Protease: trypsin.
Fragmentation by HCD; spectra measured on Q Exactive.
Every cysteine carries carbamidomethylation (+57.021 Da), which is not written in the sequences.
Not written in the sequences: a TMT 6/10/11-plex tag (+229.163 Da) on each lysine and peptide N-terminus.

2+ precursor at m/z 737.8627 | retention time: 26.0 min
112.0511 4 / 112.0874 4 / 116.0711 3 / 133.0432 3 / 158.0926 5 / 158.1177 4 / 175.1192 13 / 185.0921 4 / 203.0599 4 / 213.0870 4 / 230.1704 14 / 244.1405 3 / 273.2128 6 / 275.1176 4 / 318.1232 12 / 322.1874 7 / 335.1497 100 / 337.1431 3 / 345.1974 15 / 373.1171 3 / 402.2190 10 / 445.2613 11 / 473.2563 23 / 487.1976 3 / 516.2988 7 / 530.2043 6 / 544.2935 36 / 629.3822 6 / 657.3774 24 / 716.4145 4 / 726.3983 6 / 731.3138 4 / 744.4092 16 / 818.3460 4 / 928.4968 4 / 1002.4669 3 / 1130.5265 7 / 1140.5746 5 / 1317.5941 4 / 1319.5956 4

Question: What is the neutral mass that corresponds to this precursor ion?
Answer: 1473.711 Da, i.e. (m/z − 1.00728) × 2.

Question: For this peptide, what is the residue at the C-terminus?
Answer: Arginine, written R.

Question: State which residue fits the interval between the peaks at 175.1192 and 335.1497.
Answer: The gap is 160.0305, which matches cysteine (C) with carbamidomethylation, residue mass 160.0306.

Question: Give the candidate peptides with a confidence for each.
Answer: DGAALSPSPDCR 0.99

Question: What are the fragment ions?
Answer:
- 112.0874: immonium R-NH3
- 133.0432: immonium C(cam)
- 158.0926: y1-NH3
- 175.1192: y1
- 185.0921: int. SP
- 213.0870: int. PD
- 230.1704: whole tag
- 318.1232: y2-NH3
- 335.1497: y2
- 345.1974: b1
- 373.1171: int. PDC
- 402.2190: b2
- 445.2613: a3
- 473.2563: b3
- 516.2988: a4
- 530.2043: y4-NH3
- 544.2935: b4
- 629.3822: a5
- 657.3774: b5
- 716.4145: a6
- 726.3983: b6-H2O
- 731.3138: y6
- 744.4092: b6
- 818.3460: y7
- 928.4968: b8
- 1002.4669: y9
- 1130.5265: y11
- 1140.5746: b10

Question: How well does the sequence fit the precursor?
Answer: Using the theoretical m/z of 737.8615, one obtains an error of +1.6 ppm.

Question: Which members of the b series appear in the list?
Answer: b1, b2, b3, b4, b5, b6, b8 and b10.

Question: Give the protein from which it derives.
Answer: Titin (Ttn, A2ASS6), residues 4475 to 4486.

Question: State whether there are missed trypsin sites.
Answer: Count: 0.